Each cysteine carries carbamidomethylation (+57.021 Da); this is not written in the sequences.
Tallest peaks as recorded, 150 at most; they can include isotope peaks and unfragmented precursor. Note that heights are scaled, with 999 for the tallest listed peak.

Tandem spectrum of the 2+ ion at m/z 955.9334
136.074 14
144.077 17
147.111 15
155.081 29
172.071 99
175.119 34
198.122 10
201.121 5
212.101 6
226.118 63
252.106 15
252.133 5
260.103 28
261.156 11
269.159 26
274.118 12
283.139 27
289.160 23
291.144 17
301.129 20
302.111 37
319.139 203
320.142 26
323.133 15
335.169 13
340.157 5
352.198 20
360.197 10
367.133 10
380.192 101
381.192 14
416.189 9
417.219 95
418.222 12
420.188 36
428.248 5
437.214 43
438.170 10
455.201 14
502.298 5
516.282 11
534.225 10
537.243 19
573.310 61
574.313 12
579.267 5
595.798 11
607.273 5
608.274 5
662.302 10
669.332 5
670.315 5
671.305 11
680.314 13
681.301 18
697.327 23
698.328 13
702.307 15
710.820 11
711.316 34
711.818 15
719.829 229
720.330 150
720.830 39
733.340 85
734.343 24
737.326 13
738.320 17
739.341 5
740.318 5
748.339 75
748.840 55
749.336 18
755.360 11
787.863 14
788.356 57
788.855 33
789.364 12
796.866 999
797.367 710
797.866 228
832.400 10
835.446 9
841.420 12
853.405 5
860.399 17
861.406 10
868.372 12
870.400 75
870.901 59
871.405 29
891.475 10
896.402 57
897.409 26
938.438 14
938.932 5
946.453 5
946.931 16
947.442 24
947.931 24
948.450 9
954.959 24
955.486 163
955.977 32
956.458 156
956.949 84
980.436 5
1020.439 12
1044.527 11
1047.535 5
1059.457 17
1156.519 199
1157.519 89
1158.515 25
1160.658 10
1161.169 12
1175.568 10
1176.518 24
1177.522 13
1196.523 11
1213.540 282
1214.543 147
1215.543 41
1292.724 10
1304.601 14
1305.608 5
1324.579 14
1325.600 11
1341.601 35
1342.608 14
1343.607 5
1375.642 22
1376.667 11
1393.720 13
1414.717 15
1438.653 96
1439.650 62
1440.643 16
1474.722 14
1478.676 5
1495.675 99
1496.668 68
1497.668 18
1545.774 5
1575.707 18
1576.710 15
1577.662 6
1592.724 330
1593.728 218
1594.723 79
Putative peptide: NGFPGPQGPYYCGVGANR
Confidence: 99%
PTMs: only the fixed ones
Formula: C84H119N25O25S
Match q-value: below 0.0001
From protein: Glutamine synthetase (A0A7M7T9S9)
Residues: 196-213
Organism: Nasonia vitripennis
Stretches of unproven order: N1-G2, G13-V14
Fragment matches: 136.074 = immonium Y | 144.077 = a2 | 155.081 = int. PG | 172.071 = b2 | 175.119 = y1 | 198.122 = int. PQ-CO | 226.118 = int. PQ | 252.133 = int. PGP | 283.139 = int. GPQ | 289.160 = y2 | 291.144 = a3 | 301.129 = b3-H2O | 302.111 = b3-NH3 | 319.139 = b3 | 320.142 = b3 13C | 360.197 = y3 | 380.192 = int. PGPQ | 381.192 = int. PGPQ 13C | 416.189 = b4 | 417.219 = y4 | 418.222 = y4 13C | 437.214 = int. PGPQG | 455.201 = b5-H2O | 573.310 = y6 | 574.313 = y6 13C | 607.273 = y11²⁺ | 671.305 = y12²⁺ | 680.314 = b7-H2O | 681.301 = b7-NH3 | 711.316 = y13-NH3²⁺ | 711.818 = y13-NH3²⁺ 13C | 719.829 = y13²⁺ | 720.330 = y13²⁺ 13C | 720.830 = y13²⁺ 13C2 | 733.340 = y7 | 734.343 = y7 13C | 738.320 = b8-NH3 | 748.339 = y14²⁺ | 748.840 = y14²⁺ 13C | 749.336 = y14²⁺ 13C2 | 788.356 = y15-NH3²⁺ | 788.855 = y15-NH3²⁺ 13C | 789.364 = y15-NH3²⁺ 13C2 | 796.866 = y15²⁺ | 797.367 = y15²⁺ 13C | 797.866 = y15²⁺ 13C2 | 870.400 = y16²⁺ | 870.901 = y16²⁺ 13C | 871.405 = y16²⁺ 13C2 | 896.402 = y8 | 897.409 = y8 13C | 946.931 = precursor-H2O²⁺ | 1059.457 = y9 | 1156.519 = y10 | 1157.519 = y10 13C | 1158.515 = y10 13C2 | 1196.523 = y11-NH3 | 1213.540 = y11 | 1214.543 = y11 13C | 1215.543 = y11 13C2 | 1324.579 = y12-NH3 | 1341.601 = y12 | 1342.608 = y12 13C | 1343.607 = y12 13C2 | 1438.653 = y13 | 1439.650 = y13 13C | 1440.643 = y13 13C2 | 1495.675 = y14 | 1496.668 = y14 13C | 1497.668 = y14 13C2 | 1575.707 = y15-NH3 | 1576.710 = y15-NH3 13C | 1592.724 = y15 | 1593.728 = y15 13C | 1594.723 = y15 13C2

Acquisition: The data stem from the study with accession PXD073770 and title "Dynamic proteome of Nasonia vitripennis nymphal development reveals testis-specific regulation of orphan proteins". Species of origin: Nasonia vitripennis. The protein sample was treated with trypsin for digestion. These spectra were measured on Q Exactive HF.